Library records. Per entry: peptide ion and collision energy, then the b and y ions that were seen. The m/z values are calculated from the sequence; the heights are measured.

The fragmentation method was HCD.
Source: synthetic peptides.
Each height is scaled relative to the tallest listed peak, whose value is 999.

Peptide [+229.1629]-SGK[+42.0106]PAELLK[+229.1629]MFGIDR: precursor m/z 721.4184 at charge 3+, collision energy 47
[
175.119  949 <y1>
272.668  110 <b3^2>
290.146  60 <y2>
317.202  210 <b1>
321.195  40 <b4^2>
356.713  50 <b5^2>
374.224  240 <b2>
403.230  30 <y3>
421.234  50 <b6^2>
460.251  130 <y4>
544.329  999 <b3>
604.855  30 <y8^2>
607.320  170 <y5>
641.382  40 <b4>
661.397  40 <y9^2>
712.419  180 <b5>
712.948  70 <b9^2>
725.918  20 <y10^2>
738.360  150 <y6>
778.468  30 <b10^2>
809.963  80 <y12^2>
841.462  260 <b6>
954.546  100 <b7>
1067.630  30 <b8>
1095.618  40 <y7>
1208.702  30 <y8>
1321.786  30 <y9>
1618.919  60 <y12>
]

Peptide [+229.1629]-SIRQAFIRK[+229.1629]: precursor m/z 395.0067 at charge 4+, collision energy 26
[
264.848  20 <y4^3>
266.692  40 <y2^2>
293.697  480 <b3^2>
317.202  240 <b1>
323.234  90 <y3^2>
331.213  30 <y6^3>
357.727  130 <b4^2>
376.276  659 <y1>
383.247  40 <y7^3>
393.245  500 <b5^2>
396.768  370 <y4^2>
401.250  410 <b8^3>
420.942  50 <y8^3>
430.286  320 <b2>
432.287  619 <y5^2>
466.779  999 <b6^2>
496.316  999 <y6^2>
523.321  300 <b7^2>
586.387  60 <b3>
]

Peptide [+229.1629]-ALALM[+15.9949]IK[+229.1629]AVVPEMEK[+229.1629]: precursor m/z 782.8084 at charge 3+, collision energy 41
[
301.207  210 <b1>
376.276  250 <y1>
414.291  210 <b2>
431.731  20 <y5^2>
485.328  310 <b3>
505.318  100 <y2>
598.413  290 <b4>
608.399  50 <b7^2>
636.359  200 <y3>
643.917  80 <b8^2>
693.451  80 <b9^2>
742.986  30 <b10^2>
744.947  70 <y9^2>
745.448  80 <b5>
765.401  80 <y4>
801.489  50 <y10^2>
858.532  20 <b6>
862.454  999 <y5>
961.523  220 <y6>
1060.591  100 <y7>
1131.628  120 <y8>
]

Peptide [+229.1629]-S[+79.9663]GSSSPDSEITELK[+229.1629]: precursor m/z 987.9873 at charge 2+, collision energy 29
[
376.276  999 <y1>
397.169  300 <b1>
489.360  460 <y2>
541.222  60 <b3>
618.402  200 <y3>
719.450  270 <y4>
832.534  150 <y5>
927.366  270 <b7>
1048.609  539 <y7>
1260.688  490 <y9>
1347.720  110 <y10>
1434.753  100 <y11>
1578.806  120 <y13>
]

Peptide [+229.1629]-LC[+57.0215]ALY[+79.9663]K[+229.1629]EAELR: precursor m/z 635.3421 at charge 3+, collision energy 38
[
175.119  579 <y1>
288.203  999 <y2>
343.254  240 <b1>
417.246  60 <y3>
487.795  30 <y6^2>
488.283  190 <y4>
503.285  150 <b2>
574.322  170 <b3>
644.350  100 <b6^2>
665.852  60 <y8^2>
687.406  110 <b4>
701.371  70 <y9^2>
708.872  180 <b7^2>
744.390  160 <b8^2>
781.386  110 <y10^2>
808.912  519 <b9^2>
865.454  210 <b10^2>
930.436  30 <b5>
]

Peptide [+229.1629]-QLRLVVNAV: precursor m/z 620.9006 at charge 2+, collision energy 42
[
118.086  172 <y1>
189.123  242 <y2>
303.166  61 <y3>
358.229  434 <b1>
370.753  242 <b4^2>
420.287  454 <b5^2>
469.821  333 <b6^2>
471.313  252 <b2>
526.843  999 <b7^2>
562.361  202 <b8^2>
627.414  111 <b3>
740.498  81 <b4>
770.488  50 <y7>
839.566  151 <b5>
883.572  101 <y8>
938.635  131 <b6>
1052.678  141 <b7>
]

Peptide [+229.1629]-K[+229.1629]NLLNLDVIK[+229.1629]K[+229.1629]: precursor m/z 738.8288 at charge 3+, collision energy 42
[
351.239  200 <b2^2>
367.270  60 <y2^2>
376.276  999 <y1>
407.781  350 <b3^2>
423.812  170 <y3^2>
464.323  220 <b4^2>
473.347  480 <y4^2>
521.345  400 <b5^2>
577.887  90 <b6^2>
587.428  350 <b1>
635.400  759 <b7^2>
684.934  130 <b8^2>
701.471  330 <b2>
733.534  410 <y2>
814.555  220 <b3>
846.618  310 <y3>
927.639  100 <b4>
945.686  180 <y4>
1041.682  250 <b5>
1060.713  150 <y5>
1154.766  70 <b6>
1269.793  390 <b7>
]

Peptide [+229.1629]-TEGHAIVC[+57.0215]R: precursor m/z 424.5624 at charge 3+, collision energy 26
[
175.119  80 <y1>
327.674  999 <b4^2>
331.218  20 <b1>
335.150  70 <y2>
363.193  470 <b5^2>
378.203  50 <y6^2>
406.713  100 <y7^2>
419.735  70 <b6^2>
434.218  380 <y3>
460.260  140 <b2>
469.269  30 <b7^2>
517.282  509 <b3>
547.302  529 <y4>
618.339  669 <y5>
654.341  70 <b4>
725.378  30 <b5>
]

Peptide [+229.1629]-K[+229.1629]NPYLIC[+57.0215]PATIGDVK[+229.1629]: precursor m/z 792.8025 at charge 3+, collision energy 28
[
351.239  50 <b2^2>
376.276  130 <y1>
399.766  10 <b3^2>
475.344  220 <y2>
481.297  230 <b4^2>
515.311  220 <y8^2>
537.839  579 <b5^2>
587.428  20 <b1>
590.371  80 <y3>
594.381  629 <b6^2>
595.326  120 <y9^2>
647.393  420 <y4>
674.397  999 <b7^2>
701.471  40 <b2>
758.442  210 <b9^2>
760.477  210 <y5>
808.965  220 <b10^2>
861.524  170 <y6>
865.507  80 <b11^2>
894.018  40 <b12^2>
932.561  70 <y7>
951.532  70 <b13^2>
961.587  20 <b4>
1001.066  20 <b14^2>
1029.614  400 <y8>
1074.671  80 <b5>
1187.755  110 <b6>
1189.645  100 <y9>
1302.729  40 <y10>
1347.786  60 <b7>
]